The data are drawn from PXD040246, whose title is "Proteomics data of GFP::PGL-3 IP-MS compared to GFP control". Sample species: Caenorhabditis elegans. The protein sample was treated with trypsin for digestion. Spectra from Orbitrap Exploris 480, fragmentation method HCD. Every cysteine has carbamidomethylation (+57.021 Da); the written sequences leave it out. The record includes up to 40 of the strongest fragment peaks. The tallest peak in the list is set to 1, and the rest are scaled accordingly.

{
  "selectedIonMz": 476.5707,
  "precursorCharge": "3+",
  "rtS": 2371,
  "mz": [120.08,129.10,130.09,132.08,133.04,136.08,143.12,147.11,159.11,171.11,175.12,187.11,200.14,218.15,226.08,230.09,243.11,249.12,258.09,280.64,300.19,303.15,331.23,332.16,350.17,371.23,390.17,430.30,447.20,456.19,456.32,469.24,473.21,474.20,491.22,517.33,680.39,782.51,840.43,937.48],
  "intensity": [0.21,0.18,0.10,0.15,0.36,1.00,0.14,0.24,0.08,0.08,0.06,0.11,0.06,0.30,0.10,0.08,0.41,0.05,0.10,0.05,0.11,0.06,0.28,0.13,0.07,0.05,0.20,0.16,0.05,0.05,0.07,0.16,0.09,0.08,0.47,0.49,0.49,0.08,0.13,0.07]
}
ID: NQFTPCYSVLAK (confidence 99%)
Calculated mass: 1426.6915 Da
Precursor error: -0.9 ppm
Matched intensity: 89%
Cleavages seen: 10 of 11
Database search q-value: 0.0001
Order not fixed by the main ion series: N1-Q2
Explained peaks: 136.08 imm. Y, 680.39 y6, 517.33 y5, 491.22 b4, 243.11 b2, 133.04 imm. C(cam), 218.15 y2, 331.23 y3, 147.11 y1, 120.08 imm. F, 390.17 b3, 129.10 y1-H2O, 430.30 y4, 469.24 y8++, 332.16 internal YSV-H2O, 840.43 y7, 187.11 internal SV, 300.19 internal SVL, 258.09 internal PC, 130.09 y1-NH3, 226.08 b2-NH3, 473.21 b4-H2O, 230.09 internal PC-CO, 159.11 internal SV-CO, 474.20 b4-NH3, 350.17 internal YSV, 937.48 y8, 200.14 y2-H2O, 249.12 internal FT, 371.23 internal SVLA